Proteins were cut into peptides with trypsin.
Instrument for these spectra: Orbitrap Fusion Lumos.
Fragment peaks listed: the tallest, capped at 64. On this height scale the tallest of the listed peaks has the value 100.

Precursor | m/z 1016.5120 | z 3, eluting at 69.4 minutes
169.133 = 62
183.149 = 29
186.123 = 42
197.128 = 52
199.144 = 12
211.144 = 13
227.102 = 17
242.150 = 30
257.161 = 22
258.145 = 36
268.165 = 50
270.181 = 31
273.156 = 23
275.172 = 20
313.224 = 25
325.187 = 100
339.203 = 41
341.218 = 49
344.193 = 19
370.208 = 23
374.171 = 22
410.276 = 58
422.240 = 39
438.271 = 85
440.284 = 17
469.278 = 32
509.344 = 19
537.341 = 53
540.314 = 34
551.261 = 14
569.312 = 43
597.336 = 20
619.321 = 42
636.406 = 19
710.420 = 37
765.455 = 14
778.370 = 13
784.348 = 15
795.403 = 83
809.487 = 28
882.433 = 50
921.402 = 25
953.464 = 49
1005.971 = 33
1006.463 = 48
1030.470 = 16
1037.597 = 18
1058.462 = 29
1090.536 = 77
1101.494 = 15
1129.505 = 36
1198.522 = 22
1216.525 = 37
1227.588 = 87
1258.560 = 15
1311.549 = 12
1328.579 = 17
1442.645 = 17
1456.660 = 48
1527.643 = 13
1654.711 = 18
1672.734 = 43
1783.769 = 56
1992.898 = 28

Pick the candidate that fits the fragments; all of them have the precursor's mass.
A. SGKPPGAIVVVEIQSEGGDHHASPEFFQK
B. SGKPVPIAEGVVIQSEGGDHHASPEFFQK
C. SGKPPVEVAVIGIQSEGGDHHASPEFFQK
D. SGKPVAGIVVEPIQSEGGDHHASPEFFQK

D.

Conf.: confident
Interpreted peaks: 169.133 = int. PV-CO, 183.149 = int. PI-CO, 186.123 = int. GK, 197.128 = int. PV, 199.144 = int. VV, 211.144 = int. PI, 227.102 = int. EP, 242.150 = int. IQ, 257.161 = y2-H2O+, 258.145 = y2-NH3+, 268.165 = int. PVA, 270.181 = int. GIV, 273.156 = b3+, 275.172 = y2+, 325.187 = int. PVAG, 339.203 = int. PIQ, 341.218 = int. VAGI, 370.208 = b4+, 374.171 = int. PEF, 422.240 = y3+, 438.271 = int. PVAGI, 469.278 = b5+, 537.341 = int. PVAGIV, 540.314 = b6+, 569.312 = y4+, 597.336 = b7+, 710.420 = b8+, 778.370 = y6-NH3+, 784.348 = y14-H2O++, 795.403 = y6+, 809.487 = b9+, 882.433 = y7+, 953.464 = y8+, 1005.971 = y18++, 1037.597 = b11+, 1090.536 = y9+, 1227.588 = y10+, 1456.660 = y13+, 1654.711 = y15-H2O+, 1672.734 = y15+, 1783.769 = y16-NH3+